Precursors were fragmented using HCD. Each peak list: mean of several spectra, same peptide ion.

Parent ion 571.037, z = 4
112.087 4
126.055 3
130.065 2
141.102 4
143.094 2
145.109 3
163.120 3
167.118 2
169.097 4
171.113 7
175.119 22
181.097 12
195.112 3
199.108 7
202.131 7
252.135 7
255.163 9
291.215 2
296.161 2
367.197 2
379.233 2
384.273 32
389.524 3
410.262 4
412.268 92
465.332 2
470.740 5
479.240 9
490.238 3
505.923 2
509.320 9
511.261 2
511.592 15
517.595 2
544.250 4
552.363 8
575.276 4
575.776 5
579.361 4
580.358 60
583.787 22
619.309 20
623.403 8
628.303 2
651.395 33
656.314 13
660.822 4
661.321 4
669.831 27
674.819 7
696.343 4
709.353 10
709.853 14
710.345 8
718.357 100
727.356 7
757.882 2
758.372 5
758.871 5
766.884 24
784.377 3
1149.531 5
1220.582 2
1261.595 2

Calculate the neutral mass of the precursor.
2280.119 Da [(m/z − 1.00728) × 4].

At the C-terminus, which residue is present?
Arginine (R)

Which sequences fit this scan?
[+144.1021]-GPLPAAPPTAPERQPS[+79.9663]WER (99%)

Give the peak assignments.
mz,ion
112.087,imm. R-NH3
141.102,internal-PA-CO
145.109,intact tag
167.118,internal-PP-CO
169.097,internal-PA
171.113,internal-PT-CO
175.119,y1
181.097,internal-PT-H2O
195.112,internal-PP
199.108,internal-PT
202.131,b1
296.161,internal-PPT
367.197,internal-APPT
379.233,internal-PLPA
384.273,a3
412.268,b3
470.740,y7-H3PO4++
490.238,y3
509.320,b4
511.261,internal-PERQ
544.250,y13+++
552.363,a5
580.358,b5
583.787,y9-H3PO4++
619.309,y10-H3PO4++
623.403,a6
651.395,b6
656.314,y5-H3PO4
669.831,y11-H3PO4++
718.357,y12-H3PO4++
766.884,y13-H3PO4++
784.377,y6-H3PO4